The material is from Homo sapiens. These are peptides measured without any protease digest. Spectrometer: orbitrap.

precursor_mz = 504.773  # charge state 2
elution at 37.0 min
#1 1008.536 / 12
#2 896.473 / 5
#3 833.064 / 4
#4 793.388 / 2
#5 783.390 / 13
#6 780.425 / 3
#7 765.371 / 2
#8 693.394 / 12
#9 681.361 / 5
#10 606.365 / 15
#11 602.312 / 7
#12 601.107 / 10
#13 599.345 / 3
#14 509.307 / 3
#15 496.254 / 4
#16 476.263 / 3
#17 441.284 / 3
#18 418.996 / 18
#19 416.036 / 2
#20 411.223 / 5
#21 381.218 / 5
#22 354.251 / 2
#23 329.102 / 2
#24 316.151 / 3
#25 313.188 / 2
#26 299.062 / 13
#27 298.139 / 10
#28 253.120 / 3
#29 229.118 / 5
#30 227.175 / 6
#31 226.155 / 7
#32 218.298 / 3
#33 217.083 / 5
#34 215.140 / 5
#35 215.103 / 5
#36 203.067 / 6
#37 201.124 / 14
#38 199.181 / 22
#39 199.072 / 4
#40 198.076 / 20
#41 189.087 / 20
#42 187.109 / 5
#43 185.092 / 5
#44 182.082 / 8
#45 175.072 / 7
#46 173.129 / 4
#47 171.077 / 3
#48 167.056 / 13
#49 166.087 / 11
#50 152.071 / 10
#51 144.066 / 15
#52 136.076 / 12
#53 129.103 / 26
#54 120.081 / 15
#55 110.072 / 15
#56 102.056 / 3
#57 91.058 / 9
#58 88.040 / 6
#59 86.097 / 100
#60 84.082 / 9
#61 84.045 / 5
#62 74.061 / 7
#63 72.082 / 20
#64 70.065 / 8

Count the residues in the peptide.
Length: 9 residues.

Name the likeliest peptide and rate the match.
DSISPKKSF (almost certain)

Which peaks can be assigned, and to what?
70.07 P immonium; 84.08 K-NH3 immonium; 86.10 L/I immonium; 88.04 a1; 120.08 F immonium; 166.09 y1; 175.07 a2; 203.07 b2; 253.12 y2; 298.14 b3-H2O; 313.19 internal SPK; 316.15 b3; 354.25 internal PKK; 381.22 y3; 441.28 internal SPKK; 496.25 precursor-NH3²⁺; 509.31 y4; 606.37 y5; 693.39 y6; 1008.54 precursor